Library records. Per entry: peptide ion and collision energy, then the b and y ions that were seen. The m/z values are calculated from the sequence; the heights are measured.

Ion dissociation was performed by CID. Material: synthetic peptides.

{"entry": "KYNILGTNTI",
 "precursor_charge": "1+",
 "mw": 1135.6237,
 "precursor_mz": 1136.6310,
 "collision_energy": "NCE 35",
 "mass_to_charge": [406.2085,505.2617,519.2925,618.3457,632.3766,689.3981,731.4298,790.4457,845.4727,904.4887,1005.5364,1008.5360],
 "rel": [60,30,320,220,999,350,130,679,60,729,969,90],
 "ion": ["b3","y5","b4","y6","b5","b6","y7","b7","y8","b8","b9","y9"]}

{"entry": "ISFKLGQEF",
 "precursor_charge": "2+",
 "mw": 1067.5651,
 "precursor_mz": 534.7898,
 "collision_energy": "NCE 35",
 "mass_to_charge": [166.0863,201.1234,295.1288,348.1918,387.7291,423.1874,434.7318,452.2504,476.2867,478.2478,480.2089,589.3708,593.2930,646.3923,721.3879,774.4509,868.4564,903.4935,955.4883],
 "rel": [130,300,80,30,30,50,220,380,160,50,80,130,260,90,240,250,999,340,350],
 "ion": ["y1","b2","y2","b3","b7++","y3","y7++","b8++","b4","y8++","y4","b5","y5","b6","y6","b7","y7","b8","y8"]}

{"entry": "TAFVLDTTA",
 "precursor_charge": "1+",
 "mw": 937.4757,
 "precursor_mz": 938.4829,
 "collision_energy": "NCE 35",
 "mass_to_charge": [320.1605,419.2289,520.2613,532.3130,619.3297,647.3399,748.3876,766.3981,837.4352,849.4352],
 "rel": [20,50,90,160,80,210,609,120,20,999],
 "ion": ["b3","b4","y5","b5","y6","b6","b7","y7","y8","b8"]}

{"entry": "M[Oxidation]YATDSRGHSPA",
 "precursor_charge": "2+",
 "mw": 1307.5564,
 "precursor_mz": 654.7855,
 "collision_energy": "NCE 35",
 "mass_to_charge": [187.1077,274.1397,311.1060,382.1431,464.2176,468.2201,483.1908,499.7361,518.2192,561.7353,598.2177,610.2617,624.3212,711.3533,826.3802,841.3509,927.4279,998.4650,1035.4313,1122.4633,1161.5283],
 "rel": [166,357,214,357,24,119,119,190,166,999,166,547,119,476,309,143,285,285,500,738,24],
 "ion": ["y2","y3","b2","b3","y9++","y5","b4","y10++","b9++","b10++","b5","b11++","y6","y7","y8","b7","y9","y10","b9","b10","y11"]}

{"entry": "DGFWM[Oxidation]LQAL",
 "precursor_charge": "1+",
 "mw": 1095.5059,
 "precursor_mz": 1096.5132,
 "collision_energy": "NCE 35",
 "mass_to_charge": [506.2034,591.3171,653.2388,766.3229,777.3964,894.3815,924.4648,965.4186,981.4863],
 "rel": [20,10,110,300,70,490,20,999,10],
 "ion": ["b4","y5","b5","b6","y6","b7","y7","b8","y8"]}

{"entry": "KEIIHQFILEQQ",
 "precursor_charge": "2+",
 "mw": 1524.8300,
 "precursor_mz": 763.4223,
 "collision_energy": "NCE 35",
 "mass_to_charge": [258.1448,275.1350,371.2289,375.2189,404.1776,448.7531,484.3130,505.2951,517.2617,561.8372,578.3115,621.3719,626.3585,630.3457,634.8535,690.3877,699.3748,749.4304],
 "rel": [170,120,160,10,60,10,210,50,230,120,30,310,320,120,170,999,360,310],
 "ion": ["b2","y2","b3","b6++","y3","b7++","b4","b8++","y4","b9++","y9++","b5","b10++","y5","y10++","b11++","y11++","b6"]}

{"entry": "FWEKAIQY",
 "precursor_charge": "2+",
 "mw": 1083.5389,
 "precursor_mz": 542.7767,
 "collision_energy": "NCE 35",
 "mass_to_charge": [182.0812,296.1499,310.1397,334.1550,388.2105,423.2238,452.2398,463.1976,469.2425,494.2609,591.2925,622.3559,662.3297,751.3985,775.4138,903.4723,937.4778],
 "rel": [400,30,160,350,10,20,999,60,40,20,30,90,50,589,400,769,30],
 "ion": ["y1","b4++","y2","b2","b6++","y3","b7++","b3","y7++","y4","b4","y5","b5","y6","b6","b7","y7"]}

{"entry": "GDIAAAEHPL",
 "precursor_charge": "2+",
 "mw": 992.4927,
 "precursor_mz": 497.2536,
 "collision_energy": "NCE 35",
 "mass_to_charge": [173.0557,229.1547,283.6503,286.1397,354.6874,357.1768,366.2136,383.1799,411.2294,428.2140,431.7063,468.7429,566.2933,628.2937,637.3304,708.3675,765.3526,821.4516,862.4053],
 "rel": [30,310,10,280,20,430,440,60,420,619,270,50,889,410,999,749,320,50,30],
 "ion": ["b2","y2","y5++","b3","y7++","b4","y3","b8++","y8++","b5","b9++","y9++","y5","b7","y6","y7","b8","y8","b9"]}

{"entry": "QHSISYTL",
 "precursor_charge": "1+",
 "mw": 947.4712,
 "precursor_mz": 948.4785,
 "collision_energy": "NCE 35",
 "mass_to_charge": [266.1248,353.1568,396.2129,466.2408,483.2449,553.2729,596.3290,683.3610,716.3362,817.3839,820.4199],
 "rel": [23,114,23,136,68,182,136,431,999,931,68],
 "ion": ["b2","b3","y3","b4","y4","b5","y5","y6","b6","b7","y7"]}

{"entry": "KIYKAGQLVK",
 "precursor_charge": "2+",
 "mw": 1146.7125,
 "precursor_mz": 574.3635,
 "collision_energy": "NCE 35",
 "mass_to_charge": [242.1863,246.1812,302.6945,331.2052,359.2653,372.2423,395.2345,405.2496,451.7766,453.7740,487.3239,501.3108,510.3160,533.3446,544.3453,604.3817,615.3824,661.4032,743.4774,789.4617,902.5458,906.5407,1001.6143,1019.6248],
 "rel": [110,60,10,50,40,70,10,130,170,180,250,130,759,250,320,90,509,50,370,60,220,999,999,440],
 "ion": ["b2","y2","b5++","b6++","y3","y7++","b7++","b3","b8++","y8++","y4","b9++","y9++","b4","y5","b5","y6","b6","y7","b7","b8","y8","b9","y9"]}

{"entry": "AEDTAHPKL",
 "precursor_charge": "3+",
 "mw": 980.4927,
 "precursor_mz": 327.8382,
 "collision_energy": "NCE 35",
 "mass_to_charge": [201.0870,247.6579,313.1324,316.1139,333.7003,357.2496,391.2138,425.7063,455.7351],
 "rel": [170,10,30,70,30,70,999,30,170],
 "ion": ["b2","y4++","b6++","b3","y6++","y3","y7++","b8++","y8++"]}

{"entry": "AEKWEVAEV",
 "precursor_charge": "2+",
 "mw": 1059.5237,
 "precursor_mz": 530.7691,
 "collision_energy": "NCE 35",
 "mass_to_charge": [201.0870,247.1288,258.1343,318.1660,329.1819,372.1898,407.7083,417.2344,430.7292,472.2296,495.2505,515.2612,546.2770,644.3038,732.3563,743.3723,814.4094,860.4512,943.4520],
 "rel": [260,190,20,280,100,20,60,320,120,999,80,110,40,390,200,719,749,360,360],
 "ion": ["b2","y2","b4++","y3","b3","b6++","b7++","y4","y7++","b8++","y8++","b4","y5","b5","y6","b6","b7","y7","b8"]}

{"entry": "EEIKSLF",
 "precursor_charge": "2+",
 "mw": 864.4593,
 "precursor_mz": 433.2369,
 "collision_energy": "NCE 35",
 "mass_to_charge": [166.0863,259.0925,279.1703,304.1943,366.2024,494.2973,607.3813,700.3876],
 "rel": [999,38,19,57,226,584,132,38],
 "ion": ["y1","b2","y2","y5++","y3","y4","y5","b6"]}